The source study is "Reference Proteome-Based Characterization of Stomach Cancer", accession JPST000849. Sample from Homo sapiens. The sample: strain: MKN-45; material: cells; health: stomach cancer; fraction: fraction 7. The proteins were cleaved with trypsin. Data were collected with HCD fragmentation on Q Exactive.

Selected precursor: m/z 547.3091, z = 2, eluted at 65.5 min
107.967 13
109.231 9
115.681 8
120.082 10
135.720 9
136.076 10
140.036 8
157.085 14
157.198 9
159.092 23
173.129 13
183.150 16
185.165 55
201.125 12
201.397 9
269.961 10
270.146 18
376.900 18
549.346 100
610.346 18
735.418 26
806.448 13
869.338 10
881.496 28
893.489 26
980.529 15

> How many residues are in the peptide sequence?
10 residues.

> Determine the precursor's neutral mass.
1092.604 Da, where the mass equals 2 times (m/z − 1.00728).

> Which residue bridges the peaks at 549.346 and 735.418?
The two peaks differ by 186.072; this matches tryptophan (W), residue mass 186.079.

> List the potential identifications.
LSSAWPGTLR(+6)
Probability: 99%

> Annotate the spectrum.
y5: 549.346
y6: 735.418
y7: 806.448
y8: 893.489
y9: 980.529
b2: 201.125
b3-H2O: 270.146
a2: 173.129
imm(W): 159.092